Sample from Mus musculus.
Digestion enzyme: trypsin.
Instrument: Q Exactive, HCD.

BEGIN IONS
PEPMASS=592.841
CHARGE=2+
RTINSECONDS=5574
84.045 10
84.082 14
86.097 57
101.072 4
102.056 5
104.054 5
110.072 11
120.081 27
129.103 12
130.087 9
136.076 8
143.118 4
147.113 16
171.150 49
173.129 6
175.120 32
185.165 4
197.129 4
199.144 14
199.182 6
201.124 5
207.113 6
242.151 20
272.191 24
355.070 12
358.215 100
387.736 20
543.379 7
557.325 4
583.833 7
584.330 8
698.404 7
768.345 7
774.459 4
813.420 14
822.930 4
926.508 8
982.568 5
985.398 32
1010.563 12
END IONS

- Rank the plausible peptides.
  AGLLDGDRVLR (0.99)

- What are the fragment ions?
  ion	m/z
immonium L/I	86.097
a2	101.072
y1	175.120
b3	242.151
y6^2+	358.215
y4	543.379
y10^2+	557.325
parent-18^2+	583.833
parent-17^2+	584.330
y7-17	813.420
y8-17	926.508
a10	982.568
b10	1010.563

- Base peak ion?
  The ion y6^2+ gives the peak at m/z 358.215; it corresponds to the last 6 residues (GDRVLR), charge 2+.

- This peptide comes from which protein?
  Na(+)/H(+) exchange regulatory cofactor NHE-RF3 (Pdzk1, Q9JIL4), residues 47 to 57.

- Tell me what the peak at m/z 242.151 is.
  m/z 242.151 is assigned as b3, that is, the first 3 residues (AGL), charge 1+.